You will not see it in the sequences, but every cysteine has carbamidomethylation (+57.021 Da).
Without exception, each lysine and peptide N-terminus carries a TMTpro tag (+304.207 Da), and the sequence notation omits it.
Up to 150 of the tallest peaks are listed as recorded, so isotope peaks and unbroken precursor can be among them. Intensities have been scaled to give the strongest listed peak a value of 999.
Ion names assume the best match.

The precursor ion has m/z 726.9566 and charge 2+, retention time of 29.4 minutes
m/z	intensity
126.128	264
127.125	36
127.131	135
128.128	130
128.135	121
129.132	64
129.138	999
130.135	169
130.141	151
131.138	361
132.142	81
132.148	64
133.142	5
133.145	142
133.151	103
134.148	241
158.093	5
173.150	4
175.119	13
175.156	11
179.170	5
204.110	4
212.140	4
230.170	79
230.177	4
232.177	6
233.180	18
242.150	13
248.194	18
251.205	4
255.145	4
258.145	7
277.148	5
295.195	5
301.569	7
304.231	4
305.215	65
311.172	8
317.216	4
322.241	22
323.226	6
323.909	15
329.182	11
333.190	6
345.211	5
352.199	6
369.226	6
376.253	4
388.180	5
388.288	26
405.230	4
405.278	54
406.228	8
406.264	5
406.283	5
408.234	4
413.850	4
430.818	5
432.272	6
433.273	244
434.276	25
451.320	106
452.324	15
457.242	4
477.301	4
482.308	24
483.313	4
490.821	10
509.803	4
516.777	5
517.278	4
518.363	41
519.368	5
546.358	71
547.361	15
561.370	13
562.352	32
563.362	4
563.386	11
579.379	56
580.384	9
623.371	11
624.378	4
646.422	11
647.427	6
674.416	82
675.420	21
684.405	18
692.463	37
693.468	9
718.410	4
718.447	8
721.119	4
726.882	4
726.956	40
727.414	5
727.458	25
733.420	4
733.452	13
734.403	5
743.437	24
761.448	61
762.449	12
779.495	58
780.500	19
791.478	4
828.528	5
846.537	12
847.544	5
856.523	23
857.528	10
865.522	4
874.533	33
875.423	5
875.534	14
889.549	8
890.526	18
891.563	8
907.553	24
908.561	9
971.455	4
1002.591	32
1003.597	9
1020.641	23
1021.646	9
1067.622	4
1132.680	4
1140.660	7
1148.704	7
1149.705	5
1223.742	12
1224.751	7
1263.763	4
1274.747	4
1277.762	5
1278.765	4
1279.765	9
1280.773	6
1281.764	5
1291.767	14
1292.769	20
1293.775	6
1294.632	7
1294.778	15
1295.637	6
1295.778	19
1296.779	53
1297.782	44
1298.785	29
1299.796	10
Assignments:
  126.128 reporter
  127.125 reporter
  127.131 reporter
  128.128 reporter
  128.135 reporter
  129.132 reporter
  129.138 reporter
  130.135 reporter
  130.141 reporter
  131.138 reporter
  132.142 reporter
  132.148 reporter
  133.142 reporter
  133.145 reporter
  133.151 reporter
  134.148 reporter
  242.150 IQ internal
  305.215 whole tag
  311.172 IQS-H2O internal
  329.182 IQS internal
  405.278 a1
  406.283 a1 iso1
  433.273 b1
  434.276 b1 iso1
  451.320 y1
  452.324 y1 iso1
  457.242 QSLQ internal
  518.363 a2
  519.368 a2 iso1
  546.358 b2
  547.361 b2 iso1
  561.370 y2-H2O
  562.352 y2-NH3
  579.379 y2
  580.384 y2 iso1
  646.422 a3
  647.427 a3 iso1
  674.416 b3
  675.420 b3 iso1
  692.463 y3
  693.468 y3 iso1
  718.447 p-NH3(2+)
  726.956 p(2+)
  727.458 p(2+) iso1
  733.452 a4
  743.437 b4-H2O
  761.448 b4
  762.449 b4 iso1
  779.495 y4
  780.500 y4 iso1
  846.537 a5
  847.544 a5 iso1
  856.523 b5-H2O
  857.528 b5-H2O iso1
  874.533 b5
  875.534 b5 iso1
  889.549 y5-H2O
  890.526 y5-NH3
  907.553 y5
  908.561 y5 iso1
  1002.591 b6
  1003.597 b6 iso1
  1020.641 y6
  1021.646 y6 iso1
Peptide: QIQSLQK
P(correct): 0.99
Modifications: only the fixed ones
Matched intensity: 85%
Cleavages seen: 6 of 6
Organism: Rattus norvegicus

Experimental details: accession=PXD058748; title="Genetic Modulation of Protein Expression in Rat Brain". The sample analysed here came from Rattus norvegicus. Recorded for this sample: material: whole brain. Proteolytic enzyme: trypsin. For these measurements the instrument was Orbitrap Fusion and fragmentation was done by HCD.